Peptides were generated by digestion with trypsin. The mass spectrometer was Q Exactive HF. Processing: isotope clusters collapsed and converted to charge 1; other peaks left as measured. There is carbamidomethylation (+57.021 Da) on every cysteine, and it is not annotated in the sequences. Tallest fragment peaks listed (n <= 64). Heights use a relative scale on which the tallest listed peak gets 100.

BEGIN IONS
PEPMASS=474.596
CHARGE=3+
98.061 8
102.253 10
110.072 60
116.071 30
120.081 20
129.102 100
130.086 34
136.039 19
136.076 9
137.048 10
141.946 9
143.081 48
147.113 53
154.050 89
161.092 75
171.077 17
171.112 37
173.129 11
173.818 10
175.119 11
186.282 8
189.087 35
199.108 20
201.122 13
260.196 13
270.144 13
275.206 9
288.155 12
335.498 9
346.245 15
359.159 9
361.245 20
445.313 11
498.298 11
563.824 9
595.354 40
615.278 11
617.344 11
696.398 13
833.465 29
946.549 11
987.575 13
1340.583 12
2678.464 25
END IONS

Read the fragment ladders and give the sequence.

For the precursor at m/z 474.596 in charge state 3+, the neutral mass is 1420.766 Da.

With water plus a proton (19.018) as the starting point, the y ladder from the C-terminus reads:
y1 147.113: +128.095 = K
y2 260.196: +113.083 = L/I
y3 361.245: +101.049 = T
y4 498.298: +137.053 = H
y5 595.354: +97.056 = P
y6 696.398: +101.044 = T
y7 833.465: +137.067 = H
y8 946.549: +113.084 = L/I
Gap between the last y ion and the whole peptide (MH+): 475.22 = a gap (residues unknown)

Putting the steps together: [gap 475.22]LHTPHTLK. This is not a full sequence. Leu and Ile weigh the same, so both are written L.

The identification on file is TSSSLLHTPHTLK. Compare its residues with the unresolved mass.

TSSSL accounts for the 475.22 gap (calc. 475.228).
Peptide mass: 1420.767 Da (calculated).

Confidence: 99%
Peak assignments: y1-H2O 129.102 | a2 161.092 | imm. H 110.072 | y1 147.113 | y5 595.354 | internal TP-CO 171.112 | b2 189.087 | y1-NH3 130.086 | y7 833.465 | y3 361.245 | internal TP 199.108 | b2-H2O 171.077 | y6 696.398 | internal SL 201.122 | internal SSL-H2O 270.144 | y2 260.196 | internal SSL 288.155 | y4 498.298 | internal SL-CO 173.129 | y11²⁺ 617.344 | y8 946.549